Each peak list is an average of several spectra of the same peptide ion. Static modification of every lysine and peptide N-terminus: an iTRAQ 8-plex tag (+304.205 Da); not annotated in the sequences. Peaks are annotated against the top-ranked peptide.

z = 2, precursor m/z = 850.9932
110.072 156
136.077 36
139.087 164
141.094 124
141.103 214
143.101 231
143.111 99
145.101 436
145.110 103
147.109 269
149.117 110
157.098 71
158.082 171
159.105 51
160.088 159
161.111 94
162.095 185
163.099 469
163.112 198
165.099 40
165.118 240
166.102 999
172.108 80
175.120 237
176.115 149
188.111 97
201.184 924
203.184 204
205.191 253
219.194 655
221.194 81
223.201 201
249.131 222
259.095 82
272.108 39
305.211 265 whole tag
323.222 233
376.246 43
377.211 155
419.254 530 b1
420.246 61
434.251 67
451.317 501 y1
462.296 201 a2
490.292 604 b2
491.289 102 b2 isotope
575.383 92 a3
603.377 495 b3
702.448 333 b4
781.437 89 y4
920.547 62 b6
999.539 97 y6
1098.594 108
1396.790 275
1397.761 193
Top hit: NAIVFATNDK (almost certain, 99%)
Formula: C62[13C]14H125N19[15N]2O22; Calculated mass: 1699.9718 Da; Share of listed intensity explained: 27%; Backbone bonds with an ion: 6 of 9; From protein: Cyclic di-GMP-binding protein (bcsB, P37652)

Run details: The material is from Escherichia coli. Fragmentation was carried out by HCD.